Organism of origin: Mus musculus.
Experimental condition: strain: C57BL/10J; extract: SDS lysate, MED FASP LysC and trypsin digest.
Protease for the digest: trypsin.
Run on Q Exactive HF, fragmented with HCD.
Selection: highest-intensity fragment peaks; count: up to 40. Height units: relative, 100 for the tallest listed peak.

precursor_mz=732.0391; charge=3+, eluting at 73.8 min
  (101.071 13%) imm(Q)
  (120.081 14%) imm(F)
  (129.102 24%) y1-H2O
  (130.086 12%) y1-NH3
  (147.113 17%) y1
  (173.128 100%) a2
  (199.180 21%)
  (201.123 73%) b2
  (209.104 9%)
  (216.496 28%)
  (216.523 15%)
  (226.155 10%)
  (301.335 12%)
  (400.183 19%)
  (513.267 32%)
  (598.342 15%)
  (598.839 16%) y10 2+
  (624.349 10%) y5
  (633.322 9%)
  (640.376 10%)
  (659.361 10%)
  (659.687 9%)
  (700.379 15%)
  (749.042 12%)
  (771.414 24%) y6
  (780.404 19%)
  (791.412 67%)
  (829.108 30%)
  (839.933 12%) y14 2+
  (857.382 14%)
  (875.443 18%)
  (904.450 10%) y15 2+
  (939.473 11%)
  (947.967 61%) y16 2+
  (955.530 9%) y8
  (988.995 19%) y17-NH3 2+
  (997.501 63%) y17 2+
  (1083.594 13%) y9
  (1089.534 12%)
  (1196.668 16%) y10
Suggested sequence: TVVSEQCNHLQAIFASRYK
Estimated confidence: 0.99
Precursor mass error: -2.1 ppm
Explained intensity: 56%
Cleavages seen: 10 of 18
Protein's organism: Mus musculus
Observed mass: 2193.095 Da